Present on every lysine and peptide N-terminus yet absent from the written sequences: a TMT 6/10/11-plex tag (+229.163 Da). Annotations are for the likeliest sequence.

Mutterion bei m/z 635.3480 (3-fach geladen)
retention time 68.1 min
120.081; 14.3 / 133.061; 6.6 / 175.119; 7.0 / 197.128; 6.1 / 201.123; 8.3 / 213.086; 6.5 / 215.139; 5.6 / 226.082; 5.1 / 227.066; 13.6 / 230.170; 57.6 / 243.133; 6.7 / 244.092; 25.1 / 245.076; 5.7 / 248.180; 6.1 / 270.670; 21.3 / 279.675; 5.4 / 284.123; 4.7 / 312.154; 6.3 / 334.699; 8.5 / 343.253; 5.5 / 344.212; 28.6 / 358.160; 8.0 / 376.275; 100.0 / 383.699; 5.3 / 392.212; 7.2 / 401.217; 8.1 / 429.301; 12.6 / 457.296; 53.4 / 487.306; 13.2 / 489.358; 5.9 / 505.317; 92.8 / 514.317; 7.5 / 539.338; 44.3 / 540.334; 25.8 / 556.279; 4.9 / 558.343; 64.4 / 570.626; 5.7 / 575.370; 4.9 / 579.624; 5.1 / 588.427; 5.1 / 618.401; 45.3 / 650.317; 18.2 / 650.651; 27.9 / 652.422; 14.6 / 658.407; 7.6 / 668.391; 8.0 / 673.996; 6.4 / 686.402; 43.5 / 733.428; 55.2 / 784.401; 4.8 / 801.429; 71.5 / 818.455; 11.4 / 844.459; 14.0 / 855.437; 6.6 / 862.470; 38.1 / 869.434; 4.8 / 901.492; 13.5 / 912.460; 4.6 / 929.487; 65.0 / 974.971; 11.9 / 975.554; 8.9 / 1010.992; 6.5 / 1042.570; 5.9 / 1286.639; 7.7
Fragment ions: 376.275 (y1), 505.317 (y2), 618.401 (y3), 733.428 (y4), 862.470 (y5), 975.554 (y6), 344.212 (b1), 457.296 (b2), 558.343 (b3), 686.402 (b4), 801.429 (b5), 929.487 (b6), 1042.570 (b7), 1286.639 (b9), 487.306 (y2-H2O), 844.459 (y5-H2O), 540.334 (b3-H2O), 668.391 (b4-H2O), 784.401 (b5-NH3), 912.460 (b6-NH3), 429.301 (a2), 658.407 (a4), 901.492 (a6), 197.128 (int LT-H2O), 215.139 (int LT), 227.066 (int ED-H2O), 243.133 (int LE), 244.092 (int QD), 245.076 (int ED), 358.160 (int LED), 230.170 (intact tag)
Peptide: NLTQDQLEDLEK
ID confidence: 0.99
Chemical formula: C76[13C]8H140N18[15N]2O29
Explained intensity: 74%
Bonds covered: 11 of 11
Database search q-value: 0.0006
From protein: Nucleolar protein 56 (Nop56, Q8IGT5)
Organism: Drosophila melanogaster
Measured neutral mass: 1903.022 Da
Residues the ladder does not order: none

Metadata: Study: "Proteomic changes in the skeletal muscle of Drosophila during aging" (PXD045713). Source organism: Drosophila melanogaster. Recorded for this sample: run type: fraction series; strain: w1118; material: thorax (skeletal muscle), male; mixed conditions: age 1 week and 8 weeks; fraction: 4. Proteolytic enzyme: trypsin. The spectra come from Orbitrap Fusion, and fragmentation was by HCD.